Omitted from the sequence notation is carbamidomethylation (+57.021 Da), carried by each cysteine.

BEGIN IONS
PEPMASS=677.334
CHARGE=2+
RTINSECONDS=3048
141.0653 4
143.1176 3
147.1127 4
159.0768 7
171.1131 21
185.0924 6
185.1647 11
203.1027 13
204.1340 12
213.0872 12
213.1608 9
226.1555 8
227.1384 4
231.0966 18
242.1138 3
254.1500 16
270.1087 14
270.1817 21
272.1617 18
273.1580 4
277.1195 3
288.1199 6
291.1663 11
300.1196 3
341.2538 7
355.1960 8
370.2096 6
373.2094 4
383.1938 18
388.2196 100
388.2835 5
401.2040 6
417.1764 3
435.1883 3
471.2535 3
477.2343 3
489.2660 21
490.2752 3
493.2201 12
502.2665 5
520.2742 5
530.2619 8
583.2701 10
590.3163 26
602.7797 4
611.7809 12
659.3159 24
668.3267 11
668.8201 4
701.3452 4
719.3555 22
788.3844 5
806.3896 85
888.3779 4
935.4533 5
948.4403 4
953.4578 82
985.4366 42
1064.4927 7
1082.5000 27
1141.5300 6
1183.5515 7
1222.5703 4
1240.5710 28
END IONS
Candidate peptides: {"LGTEFSETTPSGK": 0.99}
Modified residues: none
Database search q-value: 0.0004
Order not fixed by the main ion series: none
Interpreted peaks:
141.07,GT-H2O internal
143.12,a2
147.11,y1
159.08,GT internal
171.11,b2
185.09,PS internal
203.10,TT internal
204.13,y2
213.09,TE-H2O internal
231.10,TE internal
242.11,PSG internal
254.15,b3-H2O
270.11,GTE-H2O internal
272.16,b3
273.16,y3-H2O
277.12,EF internal
288.12,GTE internal
291.17,y3
370.21,y4-H2O
373.21,a4
383.19,b4-H2O
388.22,y4
401.20,b4
435.19,GTEF internal
471.25,y5-H2O
477.23,y9²⁺
489.27,y5
530.26,b5-H2O
583.27,y11-H2O²⁺
590.32,y6
611.78,y12-H2O²⁺
668.33,p-H2O²⁺
668.82,p-NH3²⁺
701.35,y7-H2O
719.36,y7
788.38,y8-H2O
806.39,y8
935.45,y9-H2O
948.44,b9-H2O
953.46,y9
1064.49,y10-H2O
1082.50,y10
1183.55,y11
1222.57,y12-H2O
1240.57,y12

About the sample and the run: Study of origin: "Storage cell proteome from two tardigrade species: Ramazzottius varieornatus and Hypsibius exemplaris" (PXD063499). The study covers Ramazzottius varieornatus and Hypsibius exemplaris. Conditions of this sample: material: storage cells; treatment: starved 48 h. Protease used: trypsin. The measurements used Orbitrap Exploris 480 as the mass spectrometer and HCD for fragmentation.